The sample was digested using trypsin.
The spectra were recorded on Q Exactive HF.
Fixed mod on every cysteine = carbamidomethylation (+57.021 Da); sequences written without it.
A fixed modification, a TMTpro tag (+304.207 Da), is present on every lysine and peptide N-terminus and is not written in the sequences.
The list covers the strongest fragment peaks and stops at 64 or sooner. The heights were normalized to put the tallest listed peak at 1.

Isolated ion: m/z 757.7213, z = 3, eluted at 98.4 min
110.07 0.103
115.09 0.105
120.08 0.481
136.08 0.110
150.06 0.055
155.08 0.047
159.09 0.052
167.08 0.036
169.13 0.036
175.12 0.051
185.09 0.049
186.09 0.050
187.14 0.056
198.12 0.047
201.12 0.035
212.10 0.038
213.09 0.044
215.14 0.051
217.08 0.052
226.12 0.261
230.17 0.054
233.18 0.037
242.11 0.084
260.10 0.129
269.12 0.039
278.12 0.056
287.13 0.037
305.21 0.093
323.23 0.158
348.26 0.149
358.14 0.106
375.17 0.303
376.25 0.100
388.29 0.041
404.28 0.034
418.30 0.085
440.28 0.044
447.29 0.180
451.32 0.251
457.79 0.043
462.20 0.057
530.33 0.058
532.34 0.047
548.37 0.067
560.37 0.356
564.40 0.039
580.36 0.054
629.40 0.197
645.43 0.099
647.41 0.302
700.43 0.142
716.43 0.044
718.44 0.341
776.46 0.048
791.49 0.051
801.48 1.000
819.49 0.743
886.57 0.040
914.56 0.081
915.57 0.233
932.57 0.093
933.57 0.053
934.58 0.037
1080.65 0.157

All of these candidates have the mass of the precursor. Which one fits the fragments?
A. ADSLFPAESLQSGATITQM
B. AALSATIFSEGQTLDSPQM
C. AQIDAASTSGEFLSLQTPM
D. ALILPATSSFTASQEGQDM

(B)

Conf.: 0.99
Matched peaks: 801.48: b6-H2O, 819.49: b6, 120.08: imm F, 560.37: b3, 718.44: b5, 375.17: y3, 647.41: b4, 226.12: PQ internal, 629.40: b4-H2O, 447.29: b2, 348.26: a1, 700.43: b5-H2O, 358.14: y3-NH3, 376.25: b1, 305.21: intact tag, 932.57: b7, 914.56: b7-H2O, 462.20: y4, 187.14: TI-CO internal, 278.12: y2, 150.06: y1, 217.08: SE internal, 215.14: TI internal, 791.49: a6, 186.09: GQ internal, 185.09: SP internal, 198.12: PQ-CO internal, 269.12: GQT-H2O internal, 287.13: GQT internal, 167.08: SP-H2O internal, 201.12: LS internal